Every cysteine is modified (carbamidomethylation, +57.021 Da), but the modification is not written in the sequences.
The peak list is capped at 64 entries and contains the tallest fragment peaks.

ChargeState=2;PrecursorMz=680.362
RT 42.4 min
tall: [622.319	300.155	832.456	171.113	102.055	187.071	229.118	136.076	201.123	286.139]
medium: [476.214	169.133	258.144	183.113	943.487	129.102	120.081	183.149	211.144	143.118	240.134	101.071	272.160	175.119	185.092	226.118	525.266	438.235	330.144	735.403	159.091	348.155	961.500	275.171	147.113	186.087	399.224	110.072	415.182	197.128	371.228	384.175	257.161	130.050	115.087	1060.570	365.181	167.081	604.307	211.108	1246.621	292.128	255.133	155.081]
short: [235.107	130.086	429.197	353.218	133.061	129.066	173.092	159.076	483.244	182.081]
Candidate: LGEVEPLPSYQK
P(correct): 0.99
Runners-up: none close
Elemental formula: C62H98N14O20
Calculated mass: 1358.7082 Da
Cleavages seen: 11 of 11
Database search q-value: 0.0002
Peak labels: y5 at 622.319 | b3 at 300.155 | y7 at 832.456 | b2 at 171.113 | imm E at 102.055 | GE internal at 187.071 | EV internal at 229.118 | imm Y at 136.076 | EV-CO internal at 201.123 | GEV internal at 286.139 | PSYQ internal at 476.214 | y2-NH3 at 258.144 | y8-H2O at 943.487 | y1-H2O at 129.102 | PL-CO internal at 183.149 | PL internal at 211.144 | a2 at 143.118 | imm Q at 101.071 | a3 at 272.160 | PS internal at 185.092 | y4 at 525.266 | y3 at 438.235 | PSY-H2O internal at 330.144 | y6 at 735.403 | PSY internal at 348.155 | y8 at 961.500 | y2 at 275.171 | y1 at 147.113 | b4 at 399.224 | GEVE internal at 415.182 | a4 at 371.228 | y2-H2O at 257.161 | y9 at 1060.570 | PS-H2O internal at 167.081 | y5-H2O at 604.307 | EV-H2O internal at 211.108 | y11 at 1246.621 | YQ internal at 292.128 | y1-NH3 at 130.086 | GE-CO internal at 159.076

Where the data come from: The specimen is from Synechococcus elongatus PCC 7942 = FACHB-805. The study examines how thylakoid membranes and photosynthetic complexes are formed in the cyanobacterium Synechococcus elongatus PCC 7942. Thylakoid biogenesis was modulated by light: cultures were grown 14 days under growth light or high light, then the high-light culture was moved to low light for 5 days. Thylakoid membrane proteomes were compared across these stages by label-free quantification. Sample details: strain: PCC 7942; material: isolated thylakoid membranes; genotype: wild type; medium: BG11; treatment: growth light (40 µmol photons m-2 s-1); time: 14 days. The digesting enzyme was trypsin. Recorded on Q Exactive.